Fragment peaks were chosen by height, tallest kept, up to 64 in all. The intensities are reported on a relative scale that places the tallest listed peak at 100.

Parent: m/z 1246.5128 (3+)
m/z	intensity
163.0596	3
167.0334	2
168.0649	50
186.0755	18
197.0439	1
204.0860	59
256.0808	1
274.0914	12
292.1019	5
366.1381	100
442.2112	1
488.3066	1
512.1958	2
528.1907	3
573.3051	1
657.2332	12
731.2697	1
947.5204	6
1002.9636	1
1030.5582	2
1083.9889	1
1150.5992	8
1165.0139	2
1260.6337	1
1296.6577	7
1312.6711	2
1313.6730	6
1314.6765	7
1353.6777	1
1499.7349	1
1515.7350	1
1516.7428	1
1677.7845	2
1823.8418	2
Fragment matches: 168.06 is ox HexNAc-2H2O, 186.08 is ox HexNAc-H2O, 204.09 is ox HexNAc, 274.09 is ox NeuAc-H2O, 292.10 is ox NeuAc, 366.14 is ox HexHexNAc, 442.21 is b4-H2O+, 488.31 is y4+, 512.20 is ox HexHexNAcFuc, 528.19 is ox Hex2HexNAc, 573.31 is b5+, 657.23 is ox HexHexNAcNeuAc, 947.52 is Y0+, 1150.60 is Y1+, 1296.66 is Y1+Fuc+, 1353.68 is Y2+, 1499.73 is Y2+Fuc+, 1515.74 is Y3+, 1516.74 is Y3+ isotope, 1677.78 is Y4+
Putative IDs:
#1 N[+2789.9993]MTLLVEK (0.90)
Mass error: +0.4 ppm
Bond coverage: 2 of 7
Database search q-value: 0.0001
Neutral mass: 3736.517 Da
Residues the ladder does not order: N1-L4, V6-K8

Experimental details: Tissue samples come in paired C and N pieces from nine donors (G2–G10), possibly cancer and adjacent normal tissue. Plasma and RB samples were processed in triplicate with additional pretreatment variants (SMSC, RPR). Peptides were produced with trypsin as the protease. Frag. method: HCD.